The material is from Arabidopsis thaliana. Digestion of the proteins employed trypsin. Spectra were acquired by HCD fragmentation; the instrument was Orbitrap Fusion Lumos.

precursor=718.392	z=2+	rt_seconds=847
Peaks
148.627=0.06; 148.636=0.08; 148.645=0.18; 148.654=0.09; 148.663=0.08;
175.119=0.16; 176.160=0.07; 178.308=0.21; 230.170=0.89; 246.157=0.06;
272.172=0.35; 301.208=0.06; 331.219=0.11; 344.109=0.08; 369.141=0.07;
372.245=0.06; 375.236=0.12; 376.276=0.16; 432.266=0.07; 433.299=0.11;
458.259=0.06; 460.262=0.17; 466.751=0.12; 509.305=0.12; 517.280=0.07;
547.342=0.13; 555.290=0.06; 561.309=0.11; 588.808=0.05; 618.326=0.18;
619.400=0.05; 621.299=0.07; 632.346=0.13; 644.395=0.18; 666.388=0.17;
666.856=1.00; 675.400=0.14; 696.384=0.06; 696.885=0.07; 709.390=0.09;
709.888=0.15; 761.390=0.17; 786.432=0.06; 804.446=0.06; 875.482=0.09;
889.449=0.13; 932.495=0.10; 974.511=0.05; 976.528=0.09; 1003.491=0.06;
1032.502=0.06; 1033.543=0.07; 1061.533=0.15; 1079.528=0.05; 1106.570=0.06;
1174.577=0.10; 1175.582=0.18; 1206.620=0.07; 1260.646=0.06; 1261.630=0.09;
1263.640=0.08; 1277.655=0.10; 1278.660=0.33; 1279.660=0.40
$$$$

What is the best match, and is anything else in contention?
[TMT6plex]-TETAEQNGK[TMT6plex]
Certainty: 99%

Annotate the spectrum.
* 230.170 = tag ion
* 331.219 = b1
* 376.276 = y1
* 432.266 = a2
* 433.299 = y2
* 460.262 = b2
* 547.342 = y3
* 561.309 = b3
* 632.346 = b4
* 675.400 = y4
* 709.390 = precursor-H2O++
* 709.888 = precursor-NH3++
* 761.390 = b5
* 786.432 = y5-H2O
* 804.446 = y5
* 875.482 = y6
* 889.449 = b6
* 976.528 = y7
* 1003.491 = b7